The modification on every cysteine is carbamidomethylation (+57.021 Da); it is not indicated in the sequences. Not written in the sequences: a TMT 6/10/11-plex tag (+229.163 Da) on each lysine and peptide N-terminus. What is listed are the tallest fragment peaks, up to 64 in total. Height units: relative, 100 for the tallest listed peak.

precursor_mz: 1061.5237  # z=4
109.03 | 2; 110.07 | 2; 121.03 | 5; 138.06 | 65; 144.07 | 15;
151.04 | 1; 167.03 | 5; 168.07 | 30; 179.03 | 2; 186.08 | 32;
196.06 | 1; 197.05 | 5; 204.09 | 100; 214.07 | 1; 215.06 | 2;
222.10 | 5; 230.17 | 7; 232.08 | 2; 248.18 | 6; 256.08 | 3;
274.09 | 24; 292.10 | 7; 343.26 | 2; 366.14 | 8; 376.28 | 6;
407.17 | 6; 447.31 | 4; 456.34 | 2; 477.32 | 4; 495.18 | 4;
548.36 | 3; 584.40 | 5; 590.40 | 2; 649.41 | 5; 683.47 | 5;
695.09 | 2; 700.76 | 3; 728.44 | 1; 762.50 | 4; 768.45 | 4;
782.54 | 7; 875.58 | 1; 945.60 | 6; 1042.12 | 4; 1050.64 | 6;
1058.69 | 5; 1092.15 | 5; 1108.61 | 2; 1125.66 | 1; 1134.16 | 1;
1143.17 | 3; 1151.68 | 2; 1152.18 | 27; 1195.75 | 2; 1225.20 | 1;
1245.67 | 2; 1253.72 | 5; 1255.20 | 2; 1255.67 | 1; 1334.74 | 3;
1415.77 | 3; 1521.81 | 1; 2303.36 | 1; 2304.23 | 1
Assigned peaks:
y1 +K	376.28
y2 +T	477.32
y3 +I	590.40
b1 +L	343.26
b2 +L	456.34
b3 +Q	584.40
b4 +V	683.47
b5 +V	782.54
b6 +Y	945.60
b7 +L	1058.69
b8 +H	1195.75
HexNAc fragment	138.06
HexNAc fragment	144.07
HexNAc-2H2O	168.07
HexNAc-H2O	186.08
HexNAc	204.09
NeuAc-H2O	274.09
NeuAc	292.10
HexHexNAc	366.14
Y0³⁺	700.76
Y1³⁺	768.45
Y0²⁺	1050.64
Y1²⁺	1152.18
Y1+Fuc²⁺	1225.20
Y2²⁺	1253.72
Y3²⁺	1334.74
Y4²⁺	1415.77
Y1	2303.36
H immonium	110.07
whole tag	230.17
Call: LLQVVYLHSNN[Glycan:HexNAc6Hex3Fuc1NeuAc1]ITK selected as M+1 - 0.90
Mods: an N-glycan of composition HexNAc6Hex3Fuc1NeuAc1 on N11; Theoretical neutral mass: 4241.0389 Da; From protein: Biglycan (BGN, P21810); Location: 301-314

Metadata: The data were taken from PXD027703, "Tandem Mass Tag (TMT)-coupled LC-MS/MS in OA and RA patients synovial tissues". Sample from Homo sapiens. The sample: run type: fraction series; material: synovial tissue; mixed groups: rheumatoid arthritis pools and osteoarthritis pools; extract: high pH reversed-phase peptide fraction. Cleaved with trypsin. Measured on Q Exactive (HCD).